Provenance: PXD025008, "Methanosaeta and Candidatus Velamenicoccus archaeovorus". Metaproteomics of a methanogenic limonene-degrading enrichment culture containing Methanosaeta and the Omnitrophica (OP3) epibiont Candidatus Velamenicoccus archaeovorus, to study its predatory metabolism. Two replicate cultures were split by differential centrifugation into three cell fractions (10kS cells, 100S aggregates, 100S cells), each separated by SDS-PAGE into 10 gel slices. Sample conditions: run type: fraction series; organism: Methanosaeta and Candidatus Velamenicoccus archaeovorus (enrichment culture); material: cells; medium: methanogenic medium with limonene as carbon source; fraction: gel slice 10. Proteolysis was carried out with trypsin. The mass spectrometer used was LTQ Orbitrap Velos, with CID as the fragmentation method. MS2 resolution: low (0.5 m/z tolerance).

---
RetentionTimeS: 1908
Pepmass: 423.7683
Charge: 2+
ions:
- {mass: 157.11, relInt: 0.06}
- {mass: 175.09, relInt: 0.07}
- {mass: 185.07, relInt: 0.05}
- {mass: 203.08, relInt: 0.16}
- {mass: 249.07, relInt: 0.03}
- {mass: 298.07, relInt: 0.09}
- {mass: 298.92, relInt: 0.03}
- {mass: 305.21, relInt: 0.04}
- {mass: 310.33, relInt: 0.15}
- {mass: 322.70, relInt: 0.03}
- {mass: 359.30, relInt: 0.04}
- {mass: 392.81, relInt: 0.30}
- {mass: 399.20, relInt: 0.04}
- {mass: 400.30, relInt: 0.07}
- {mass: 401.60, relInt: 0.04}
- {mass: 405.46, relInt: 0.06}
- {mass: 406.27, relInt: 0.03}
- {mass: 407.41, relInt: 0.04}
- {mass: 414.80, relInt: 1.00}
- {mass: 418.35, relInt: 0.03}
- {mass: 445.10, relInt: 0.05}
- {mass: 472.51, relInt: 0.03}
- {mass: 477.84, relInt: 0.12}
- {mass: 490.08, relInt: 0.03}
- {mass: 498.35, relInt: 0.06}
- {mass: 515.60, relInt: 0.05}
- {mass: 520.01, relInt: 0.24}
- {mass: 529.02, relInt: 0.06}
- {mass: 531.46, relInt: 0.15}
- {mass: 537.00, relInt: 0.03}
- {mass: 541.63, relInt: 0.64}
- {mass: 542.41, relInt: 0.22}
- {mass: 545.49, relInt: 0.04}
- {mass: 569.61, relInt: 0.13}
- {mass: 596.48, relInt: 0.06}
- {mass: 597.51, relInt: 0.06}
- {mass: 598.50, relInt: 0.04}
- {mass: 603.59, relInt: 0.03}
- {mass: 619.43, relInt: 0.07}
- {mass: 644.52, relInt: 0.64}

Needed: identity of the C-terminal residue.
Lysine, written K.

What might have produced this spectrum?
TTLLLTGK
P(correct): 98%

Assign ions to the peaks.
175.09 [a2]; 185.07 [b2-H2O]; 203.08 [b2]; 298.07 [b3-H2O]; 305.21 [y3]; 400.30 [y4-H2O]; 414.80 [precursor-H2O++]; 418.35 [y4]; 531.46 [y5]; 644.52 [y6]

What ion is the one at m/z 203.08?
The m/z 203.08 peak is b2, meaning the first 2 residues (TT), charge 1+.

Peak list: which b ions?
b2.